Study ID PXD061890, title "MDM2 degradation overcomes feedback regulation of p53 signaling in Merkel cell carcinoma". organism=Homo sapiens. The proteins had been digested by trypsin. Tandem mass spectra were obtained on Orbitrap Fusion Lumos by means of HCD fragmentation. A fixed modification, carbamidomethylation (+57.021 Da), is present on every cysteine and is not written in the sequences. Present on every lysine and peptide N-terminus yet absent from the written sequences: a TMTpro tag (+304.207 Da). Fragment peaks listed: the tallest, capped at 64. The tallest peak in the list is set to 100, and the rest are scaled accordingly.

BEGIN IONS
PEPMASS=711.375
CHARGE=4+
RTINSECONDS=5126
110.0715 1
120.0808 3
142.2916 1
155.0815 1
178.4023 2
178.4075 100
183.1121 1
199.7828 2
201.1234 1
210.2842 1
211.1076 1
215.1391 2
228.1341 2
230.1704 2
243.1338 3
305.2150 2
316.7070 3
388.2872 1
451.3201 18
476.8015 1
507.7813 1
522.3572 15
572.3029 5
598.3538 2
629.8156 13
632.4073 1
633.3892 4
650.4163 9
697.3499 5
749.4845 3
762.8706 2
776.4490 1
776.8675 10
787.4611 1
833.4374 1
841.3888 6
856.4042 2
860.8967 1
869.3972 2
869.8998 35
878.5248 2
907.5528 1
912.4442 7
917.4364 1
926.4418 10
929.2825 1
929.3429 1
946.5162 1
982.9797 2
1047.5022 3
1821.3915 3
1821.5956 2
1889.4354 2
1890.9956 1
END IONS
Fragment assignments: {"451.3201": "y1 +K", "522.3572": "y2 +A", "650.4163": "y3 +Q", "749.4845": "y4 +V", "878.5248": "y5 +E", "776.4490": "b5", "507.7813": "b7++ +TH", "572.3029": "b8++ +E", "629.8156": "b9++ +D", "776.8675": "b11++ +YM", "841.3888": "b12++ +E", "869.8998": "b13++ +G", "926.4418": "b14++ +I", "982.9797": "b15++ +L", "1047.5022": "b16++ +E", "632.4073": "y3-H2O", "633.3892": "y3-NH3", "860.8967": "b13-H2O++", "917.4364": "b14-H2O++", "215.1391": "int. LT", "228.1341": "int. VQ", "243.1338": "int. EL", "110.0715": "immonium H", "305.2150": "tag ion"}
Putative peptide: GATELTHEDYMEGILEVQAK
Confidence: almost certain
Elemental formula: C112[13C]14H202N26[15N]4O41S | Monoisotopic mass: 2841.4716 Da | Explained intensity: 49% | Cleavages seen: 13 of 19 | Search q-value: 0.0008 | Protein match: 26S proteasome regulatory subunit 6A (PSMC3, P17980) | Neutral mass: 2841.471 Da | Order not fixed by the main ion series: G1-L5, T6-H7, Y10-M11